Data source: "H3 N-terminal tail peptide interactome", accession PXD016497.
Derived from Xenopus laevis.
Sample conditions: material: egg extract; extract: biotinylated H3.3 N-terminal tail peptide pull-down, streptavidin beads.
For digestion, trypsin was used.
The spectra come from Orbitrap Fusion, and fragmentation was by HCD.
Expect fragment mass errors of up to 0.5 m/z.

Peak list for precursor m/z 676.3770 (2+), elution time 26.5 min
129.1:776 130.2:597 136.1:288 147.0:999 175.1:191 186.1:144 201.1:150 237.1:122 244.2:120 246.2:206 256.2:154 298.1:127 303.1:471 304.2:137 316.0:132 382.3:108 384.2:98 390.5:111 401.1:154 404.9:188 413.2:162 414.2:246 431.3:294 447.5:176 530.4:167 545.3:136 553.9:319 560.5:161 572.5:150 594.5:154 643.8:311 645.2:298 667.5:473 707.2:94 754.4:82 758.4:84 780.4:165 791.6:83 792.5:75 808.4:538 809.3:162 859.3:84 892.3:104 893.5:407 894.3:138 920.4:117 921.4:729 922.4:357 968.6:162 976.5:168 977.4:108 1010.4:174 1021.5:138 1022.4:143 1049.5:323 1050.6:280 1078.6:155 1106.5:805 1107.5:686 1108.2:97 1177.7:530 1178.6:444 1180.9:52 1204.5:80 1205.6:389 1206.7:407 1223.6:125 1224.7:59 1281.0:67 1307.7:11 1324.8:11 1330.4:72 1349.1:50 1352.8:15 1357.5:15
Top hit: LNRFNYIQGVK
Confidence: high
Runners-up: none close
Formula: C62H98N18O16
Intensity explained: 56%
Bond coverage: 7 of 10
Observed mass: 1350.739 Da
Fragment annotation: y1-H2O 129.1, imm. Y 136.1, y1 147.0, y2 246.2, y3 303.1, b3 384.2, b6++ 404.9, y4-H2O 413.2, y4-NH3 414.2, y4 431.3, b9++ 553.9, b5 645.2, parent-H2O++ 667.5, y6 707.2, a6 780.4, b6 808.4, b6 13C 809.3, b7 921.4, b7 13C 922.4, y8 968.6, a8 1021.5, b8 1049.5, a9 1078.6, b9 1106.5, b9 13C 1107.5, b10 1205.6